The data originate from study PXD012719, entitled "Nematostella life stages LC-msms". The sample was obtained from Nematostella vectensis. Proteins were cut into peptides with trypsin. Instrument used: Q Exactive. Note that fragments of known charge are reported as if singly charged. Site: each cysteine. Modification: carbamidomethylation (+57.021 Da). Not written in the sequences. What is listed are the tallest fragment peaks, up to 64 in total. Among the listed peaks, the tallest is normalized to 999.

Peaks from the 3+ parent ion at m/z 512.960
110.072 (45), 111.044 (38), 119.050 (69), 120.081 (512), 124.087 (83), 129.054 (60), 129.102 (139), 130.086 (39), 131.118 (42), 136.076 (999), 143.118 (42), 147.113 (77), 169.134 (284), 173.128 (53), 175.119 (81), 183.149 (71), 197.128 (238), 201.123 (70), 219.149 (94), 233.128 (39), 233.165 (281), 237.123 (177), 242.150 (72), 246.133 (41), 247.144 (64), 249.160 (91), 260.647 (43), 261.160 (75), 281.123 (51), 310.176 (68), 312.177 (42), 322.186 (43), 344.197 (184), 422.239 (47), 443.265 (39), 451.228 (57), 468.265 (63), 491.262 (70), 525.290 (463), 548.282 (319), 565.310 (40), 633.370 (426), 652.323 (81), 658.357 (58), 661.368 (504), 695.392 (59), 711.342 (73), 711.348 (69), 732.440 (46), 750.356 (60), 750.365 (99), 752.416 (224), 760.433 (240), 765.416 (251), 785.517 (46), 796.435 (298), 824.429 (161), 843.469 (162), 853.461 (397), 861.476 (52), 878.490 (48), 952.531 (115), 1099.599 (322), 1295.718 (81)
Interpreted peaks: 110.072: imm. H; 120.081: imm. F; 175.119: y(1); 242.150: b(3); 312.177: y(2); 344.197: int(PVF); 443.265: int(PVFV); 468.265: y(4); 525.290: y(5); 695.392: y(7); 752.416: y(8); 853.461: y(9); 952.531: y(10); 1099.599: y(11); 1295.718: y(13)
Assignment: AGIPVFVTGGIGGVHR 0.99
Elemental formula: C70H113N21O18 | Explained intensity: 29% | Bonds covered: 10 of 15 | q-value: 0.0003